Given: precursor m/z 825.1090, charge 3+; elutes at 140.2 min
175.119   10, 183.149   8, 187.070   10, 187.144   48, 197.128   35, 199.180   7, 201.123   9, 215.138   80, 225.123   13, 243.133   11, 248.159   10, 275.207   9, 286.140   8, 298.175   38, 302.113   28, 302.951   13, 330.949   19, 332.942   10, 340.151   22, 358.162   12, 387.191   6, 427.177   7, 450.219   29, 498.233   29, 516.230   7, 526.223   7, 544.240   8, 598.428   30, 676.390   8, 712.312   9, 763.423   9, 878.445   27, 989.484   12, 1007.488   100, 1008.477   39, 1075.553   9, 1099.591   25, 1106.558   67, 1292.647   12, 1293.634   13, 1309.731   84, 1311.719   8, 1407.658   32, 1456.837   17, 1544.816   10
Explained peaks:
* 275.207 = y2 +KK
* 598.428 = y5 +PIL
* 1099.591 = y9
* 1309.731 = y11 +PI
* 215.138 = b2 +LT
* 197.128 = b2-H2O
* 298.175 = b3-H2O
* 187.144 = a2
* 286.140 = int GDL
* 712.312 = int PIDEEQ
ID: LTTLDTGDLSFPIDEEQPILKK
Reliability: 60%
Next best: something unlisted (prob. 40%)
Precursor neutral mass: 2472.305 Da
Probable co-eluting peptide: EIDWVEDSLLSDTK [z=2] - b2 243.133, y2 248.159, b3 358.162, y4 450.219, b4 544.240, y6 676.390, y8 878.445, y9 1007.488, y10 1106.558, y12 1407.658

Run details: The material is from Saccharomyces cerevisiae. Sample details: material: whole cell lysate, affinity pulldown eluate; medium: YPD; time: mid-exponential phase. Digest: trypsin. Acquired on Q Exactive.